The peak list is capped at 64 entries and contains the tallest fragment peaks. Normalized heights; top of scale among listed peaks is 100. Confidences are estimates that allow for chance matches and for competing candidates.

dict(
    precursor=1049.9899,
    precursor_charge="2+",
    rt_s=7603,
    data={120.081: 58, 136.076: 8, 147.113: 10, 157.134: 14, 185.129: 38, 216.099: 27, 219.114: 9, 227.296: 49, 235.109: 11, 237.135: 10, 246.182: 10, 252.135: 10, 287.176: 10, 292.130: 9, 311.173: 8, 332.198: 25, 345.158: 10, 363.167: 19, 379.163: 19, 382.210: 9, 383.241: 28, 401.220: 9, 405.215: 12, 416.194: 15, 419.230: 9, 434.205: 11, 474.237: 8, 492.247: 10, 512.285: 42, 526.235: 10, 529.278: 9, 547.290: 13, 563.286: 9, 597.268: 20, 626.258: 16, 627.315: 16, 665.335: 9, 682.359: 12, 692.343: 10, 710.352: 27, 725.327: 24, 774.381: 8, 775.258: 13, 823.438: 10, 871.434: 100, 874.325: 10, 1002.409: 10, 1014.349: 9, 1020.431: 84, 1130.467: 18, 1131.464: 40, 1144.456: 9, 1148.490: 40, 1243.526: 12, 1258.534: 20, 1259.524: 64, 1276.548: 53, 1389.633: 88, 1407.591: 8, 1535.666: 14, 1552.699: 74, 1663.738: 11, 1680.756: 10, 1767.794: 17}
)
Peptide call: IAFSQYLQQC[Methylthio]PFDEHVK, probability 0.99
PTMs: methylthio (MMTS) blocking on C10
Calculated mass: 2097.9652 Da
Matched intensity: 83%
From protein: Albumin (ALB, P02769)
Position in protein: 49-65
Ion assignments: immonium F at 120.081, immonium Y at 136.076, y1 at 147.113, a2 at 157.134, b2 at 185.129, internal-SQ at 216.099, internal-AF at 219.114, internal-FS at 235.109, internal-HV at 237.135, y2 at 246.182, internal-QY at 292.130, b3 at 332.198, internal-FSQ-18 at 345.158, internal-FSQ at 363.167, internal-SQY at 379.163, y3 at 383.241, b4-18 at 401.220, internal-QYL at 405.215, b4 at 419.230, internal-AFSQ at 434.205, internal-SQYL at 492.247, y4 at 512.285, internal-FSQY at 526.235, b5-18 at 529.278, b5 at 547.290, internal-PFDEH at 626.258, y5 at 627.315, a6 at 682.359, b6-18 at 692.343, b6 at 710.352, internal-PFDEHV at 725.327, y6 at 774.381, b7 at 823.438, y7 at 871.434, y8 at 1020.431, y9-17 at 1131.464, y9 at 1148.490, y10-18 at 1258.534, y10-17 at 1259.524, y10 at 1276.548, y11 at 1389.633, y12-17 at 1535.666, y12 at 1552.699, y13-17 at 1663.738, y13 at 1680.756, y14 at 1767.794

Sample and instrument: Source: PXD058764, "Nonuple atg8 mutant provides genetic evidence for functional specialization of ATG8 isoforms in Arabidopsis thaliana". The biological material was derived from Arabidopsis thaliana. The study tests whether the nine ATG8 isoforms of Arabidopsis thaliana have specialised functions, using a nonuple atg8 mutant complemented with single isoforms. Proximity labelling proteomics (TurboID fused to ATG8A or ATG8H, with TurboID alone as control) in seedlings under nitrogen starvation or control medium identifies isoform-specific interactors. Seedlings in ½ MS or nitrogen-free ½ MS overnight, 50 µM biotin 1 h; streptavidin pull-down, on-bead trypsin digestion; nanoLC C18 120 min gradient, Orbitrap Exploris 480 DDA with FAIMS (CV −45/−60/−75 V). Sample conditions: strain: Col-0; material: seedlings, 7-day-old; extract: streptavidin pull-down of biotinylated proteins, on-bead trypsin digest. Digestion protease: trypsin. Acquisition details: instrument Orbitrap Exploris 480, fragmentation HCD.